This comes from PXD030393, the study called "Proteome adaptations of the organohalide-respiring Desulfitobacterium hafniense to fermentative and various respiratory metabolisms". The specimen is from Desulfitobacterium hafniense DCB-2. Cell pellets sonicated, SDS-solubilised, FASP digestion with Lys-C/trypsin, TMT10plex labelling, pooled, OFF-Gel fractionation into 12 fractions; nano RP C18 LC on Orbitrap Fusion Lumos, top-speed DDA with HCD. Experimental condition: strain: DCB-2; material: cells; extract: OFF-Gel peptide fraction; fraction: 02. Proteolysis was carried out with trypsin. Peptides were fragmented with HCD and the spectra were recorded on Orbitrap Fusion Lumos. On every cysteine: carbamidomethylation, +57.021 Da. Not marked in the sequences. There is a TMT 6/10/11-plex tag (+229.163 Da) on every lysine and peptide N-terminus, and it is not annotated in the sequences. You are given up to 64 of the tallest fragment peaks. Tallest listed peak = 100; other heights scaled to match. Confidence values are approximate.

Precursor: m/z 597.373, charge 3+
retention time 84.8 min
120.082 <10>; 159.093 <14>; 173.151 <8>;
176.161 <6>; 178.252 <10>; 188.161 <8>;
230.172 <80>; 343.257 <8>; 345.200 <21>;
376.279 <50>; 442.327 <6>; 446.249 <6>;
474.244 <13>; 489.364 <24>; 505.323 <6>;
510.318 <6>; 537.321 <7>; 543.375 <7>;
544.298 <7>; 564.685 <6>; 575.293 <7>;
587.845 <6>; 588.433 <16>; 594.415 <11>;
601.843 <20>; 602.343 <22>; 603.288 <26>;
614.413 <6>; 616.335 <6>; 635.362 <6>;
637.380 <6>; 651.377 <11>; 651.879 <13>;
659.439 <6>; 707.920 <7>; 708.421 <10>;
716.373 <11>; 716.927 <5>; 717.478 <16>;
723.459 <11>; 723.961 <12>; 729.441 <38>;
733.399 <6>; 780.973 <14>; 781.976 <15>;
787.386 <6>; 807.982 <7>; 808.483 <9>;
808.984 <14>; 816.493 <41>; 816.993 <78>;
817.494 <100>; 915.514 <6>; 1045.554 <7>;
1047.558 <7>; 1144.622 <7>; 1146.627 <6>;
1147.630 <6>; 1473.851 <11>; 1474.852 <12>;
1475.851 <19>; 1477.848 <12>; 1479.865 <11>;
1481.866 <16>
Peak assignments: {"cleaved tag": 230.17, "b1": 345.20, "y1": 376.28, "a2": 446.25, "b2": 474.24, "y2": 489.36, "b5^2": 537.32, "a3": 575.29, "y3": 588.43, "y6^2": 594.42, "b6^2": 601.84, "b6^2 13C": 602.34, "b3": 603.29, "b7^2": 651.38, "b7^2 13C": 651.88, "b8^2": 707.92, "b8^2 13C": 708.42, "b4": 716.37, "y4": 717.48, "y8^2": 723.46, "y8^2 13C": 723.96, "int(EELK)": 729.44}
Assignment: DEELKEVLK
Est. probability: 0.99
Could also be: none
Modified residues: only the fixed ones
Chemical formula: C72[13C]12H143N14[15N]3O24
Cleavages seen: 8 of 8
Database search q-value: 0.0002
From protein: Methyl-accepting chemotaxis sensory transducer (Dhaf_4040, B8FT34)
Position in protein: 117-125
Protein's organism: Desulfitobacterium hafniense
Precursor neutral mass: 1789.097 Da
Order taken from the database: none